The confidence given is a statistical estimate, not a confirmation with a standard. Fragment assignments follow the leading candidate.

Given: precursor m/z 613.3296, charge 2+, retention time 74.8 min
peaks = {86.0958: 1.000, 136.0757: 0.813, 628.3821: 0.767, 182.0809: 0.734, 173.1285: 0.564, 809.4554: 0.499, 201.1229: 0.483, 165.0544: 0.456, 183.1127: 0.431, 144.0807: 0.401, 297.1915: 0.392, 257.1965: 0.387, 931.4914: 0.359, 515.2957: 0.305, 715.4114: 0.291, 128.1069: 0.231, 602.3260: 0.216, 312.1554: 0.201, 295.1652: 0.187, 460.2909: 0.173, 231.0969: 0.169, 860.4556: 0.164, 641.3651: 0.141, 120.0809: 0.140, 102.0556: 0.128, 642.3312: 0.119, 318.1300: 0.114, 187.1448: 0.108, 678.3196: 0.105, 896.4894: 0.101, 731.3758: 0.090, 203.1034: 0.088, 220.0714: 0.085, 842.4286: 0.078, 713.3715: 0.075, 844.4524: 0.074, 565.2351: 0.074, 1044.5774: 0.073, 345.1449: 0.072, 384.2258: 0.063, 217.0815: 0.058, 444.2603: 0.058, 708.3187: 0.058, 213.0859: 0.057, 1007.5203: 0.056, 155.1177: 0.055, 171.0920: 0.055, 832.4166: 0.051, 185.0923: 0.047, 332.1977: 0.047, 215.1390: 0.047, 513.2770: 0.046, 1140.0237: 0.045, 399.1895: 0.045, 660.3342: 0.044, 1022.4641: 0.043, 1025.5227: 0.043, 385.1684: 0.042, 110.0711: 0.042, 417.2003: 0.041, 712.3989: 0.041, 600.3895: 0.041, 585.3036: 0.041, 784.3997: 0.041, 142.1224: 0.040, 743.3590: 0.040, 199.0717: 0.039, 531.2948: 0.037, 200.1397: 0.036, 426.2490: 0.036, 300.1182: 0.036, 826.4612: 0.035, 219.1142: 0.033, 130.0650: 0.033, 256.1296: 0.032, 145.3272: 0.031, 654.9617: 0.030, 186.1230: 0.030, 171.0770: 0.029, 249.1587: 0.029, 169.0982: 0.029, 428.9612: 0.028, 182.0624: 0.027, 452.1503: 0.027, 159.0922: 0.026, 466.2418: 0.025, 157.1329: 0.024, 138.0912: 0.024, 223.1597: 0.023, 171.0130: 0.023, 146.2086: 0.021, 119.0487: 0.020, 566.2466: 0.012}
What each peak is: y1 (182.0809), y2 (295.1652), y4 (513.2770), y5 (641.3651), y6 (712.3989), y7 (809.4554), y8 (896.4894), y9 (1025.5227), b2 (201.1229), b4 (417.2003), b7 (713.3715), b8 (860.4556), b9 (931.4914), b9^2 (466.2418), b10 (1044.5774), y9-18 (1007.5203), b2-18 (183.1127), b3-18 (312.1554), b4-18 (399.1895), b8-18 (842.4286), a2 (173.1285), internal PA (169.0982), internal SP (185.0923), internal ES-18 (199.0717), internal AK (200.1397), internal TE-28 (203.1034), internal TE-18 (213.0859), internal ES (217.0815), internal FA (219.1142), internal TE (231.0969), internal SPA (256.1296), internal PAK (297.1915), internal TES-18 (300.1182), internal TES (318.1300), internal FAL (332.1977), internal SPAK (384.2258), internal ESPA (385.1684), internal PAKF (444.2603), internal KFAL (460.2909), internal PAKFA (515.2957), internal PAKFAL (628.3821), immonium L/I (86.0958), immonium E (102.0556), immonium F (120.0809), immonium Y (136.0757)
Top hit: VTESPAKFALY
ID confidence: almost certain
Lower-ranked matches: none
Mods: none
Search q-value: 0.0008
Organism: Homo sapiens
Observed mass: 1224.645 Da
Residues the ladder does not order: V1-T2

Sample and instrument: Organism of origin: Homo sapiens. Digestion enzyme: none used. MS/MS acquired on orbitrap.